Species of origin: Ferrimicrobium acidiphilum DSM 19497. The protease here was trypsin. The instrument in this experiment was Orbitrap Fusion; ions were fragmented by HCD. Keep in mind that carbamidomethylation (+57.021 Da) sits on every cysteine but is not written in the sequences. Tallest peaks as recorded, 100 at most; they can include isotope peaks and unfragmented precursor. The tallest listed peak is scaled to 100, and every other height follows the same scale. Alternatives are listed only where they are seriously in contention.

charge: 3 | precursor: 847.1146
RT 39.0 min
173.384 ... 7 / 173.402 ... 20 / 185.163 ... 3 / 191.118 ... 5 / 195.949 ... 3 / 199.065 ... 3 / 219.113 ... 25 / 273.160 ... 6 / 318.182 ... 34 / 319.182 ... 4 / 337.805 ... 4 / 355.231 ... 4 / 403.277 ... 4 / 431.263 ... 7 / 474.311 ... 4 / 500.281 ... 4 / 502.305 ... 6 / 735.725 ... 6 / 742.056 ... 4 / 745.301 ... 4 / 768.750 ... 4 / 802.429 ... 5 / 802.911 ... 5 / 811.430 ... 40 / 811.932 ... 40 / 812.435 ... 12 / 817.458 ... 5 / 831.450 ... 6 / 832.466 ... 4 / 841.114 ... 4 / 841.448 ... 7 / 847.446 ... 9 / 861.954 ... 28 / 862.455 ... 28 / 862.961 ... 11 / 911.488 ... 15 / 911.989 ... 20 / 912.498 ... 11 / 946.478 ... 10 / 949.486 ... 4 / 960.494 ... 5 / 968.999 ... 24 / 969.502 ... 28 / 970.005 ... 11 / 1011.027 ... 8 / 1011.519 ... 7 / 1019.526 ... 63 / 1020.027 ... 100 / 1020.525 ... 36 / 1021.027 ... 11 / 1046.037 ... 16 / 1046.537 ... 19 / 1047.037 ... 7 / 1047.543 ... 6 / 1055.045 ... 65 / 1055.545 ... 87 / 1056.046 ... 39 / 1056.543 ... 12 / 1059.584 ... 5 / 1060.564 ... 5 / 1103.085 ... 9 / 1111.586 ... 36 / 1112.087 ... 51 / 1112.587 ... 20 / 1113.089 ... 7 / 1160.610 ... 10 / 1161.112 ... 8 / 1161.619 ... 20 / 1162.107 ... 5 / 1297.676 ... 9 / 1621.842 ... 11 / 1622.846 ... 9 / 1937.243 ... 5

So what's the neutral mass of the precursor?
Result 2538.322 Da; calc: (m/z − 1.00728) × 3.

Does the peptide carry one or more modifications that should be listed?
No, none.

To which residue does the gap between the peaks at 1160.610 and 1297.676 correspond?
With a residue mass of 137.059, histidine (H) matches the gap of 137.066.

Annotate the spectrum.
831.450: y7; 946.478: y8; 1160.610: y10; 1297.676: y11; 1621.842: y14; 811.430: y14^2+; 861.954: y15^2+; 911.488: y16^2+; 968.999: y17^2+; 1019.526: y18^2+; 1055.045: y19^2+; 1111.586: y20^2+; 219.113: b2; 318.182: b3; 431.263: b4; 502.305: b5; 802.429: y14-H2O^2+; 802.911: y14-NH3^2+; 960.494: y17-NH3^2+; 1046.037: y19-H2O^2+; 191.118: a2; 474.311: a5; 841.114: precursor-H2O^3+; 319.182: b3 iso1; 811.932: y14^2+ iso1; 812.435: y14^2+ iso2; 841.448: precursor-H2O^3+ iso1; 862.455: y15^2+ iso1; 862.961: y15^2+ iso2; 911.989: y16^2+ iso1; 912.498: y16^2+ iso2; 969.502: y17^2+ iso1; 970.005: y17^2+ iso2; 1020.027: y18^2+ iso1; 1020.525: y18^2+ iso2; 1021.027: y18^2+ iso3; 1046.537: y19-H2O^2+ iso1; 1047.037: y19-H2O^2+ iso2; 1047.543: y19-H2O^2+ iso3; 1055.545: y19^2+ iso1; 1056.046: y19^2+ iso2; 1056.543: y19^2+ iso3; 1112.087: y20^2+ iso1; 1112.587: y20^2+ iso2; 1113.089: y20^2+ iso3; 1622.846: y14 iso1

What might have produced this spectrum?
1. FAVLATDVTPNLHTIDTTHVFAR: 99%

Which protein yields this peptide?
Type I restriction enzyme EcoKI subunit R (FEAC_19760, A0A0D8FT05), residues 1333 to 1355.

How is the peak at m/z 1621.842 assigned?
Ion: y14. m/z: 1621.842. Corresponds to the last 14 residues (PNLHTIDTTHVFAR), charge 1+.